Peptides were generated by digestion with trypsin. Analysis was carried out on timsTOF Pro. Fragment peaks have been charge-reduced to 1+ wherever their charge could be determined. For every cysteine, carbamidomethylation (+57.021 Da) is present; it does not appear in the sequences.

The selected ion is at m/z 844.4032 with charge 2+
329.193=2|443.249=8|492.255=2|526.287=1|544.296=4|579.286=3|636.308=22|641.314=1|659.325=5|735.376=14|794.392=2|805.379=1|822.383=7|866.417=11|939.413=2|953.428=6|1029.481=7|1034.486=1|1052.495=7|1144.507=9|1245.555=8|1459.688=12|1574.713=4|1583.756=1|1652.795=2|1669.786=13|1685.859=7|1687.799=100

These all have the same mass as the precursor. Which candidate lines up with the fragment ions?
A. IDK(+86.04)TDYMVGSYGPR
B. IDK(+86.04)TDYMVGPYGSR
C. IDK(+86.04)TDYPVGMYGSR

Which one? A, IDK(+86.04)TDYMVGSYGPR. b and y ions with a match: 17 for A, 15 for B and 10 for C.

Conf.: 90%
Annotated peaks: {"329.193": "y3", "443.249": "b3", "492.255": "y4", "526.287": "b4-H2O", "544.296": "b4", "579.286": "y5", "636.308": "y6", "641.314": "b5-H2O", "659.325": "b5", "735.376": "y7", "794.392": "a6", "822.383": "b6", "866.417": "y8", "953.428": "b7", "1029.481": "y9", "1034.486": "b8-H2O", "1052.495": "b8", "1144.507": "y10", "1245.555": "y11", "1459.688": "y12", "1574.713": "y13", "1687.799": "precursor"}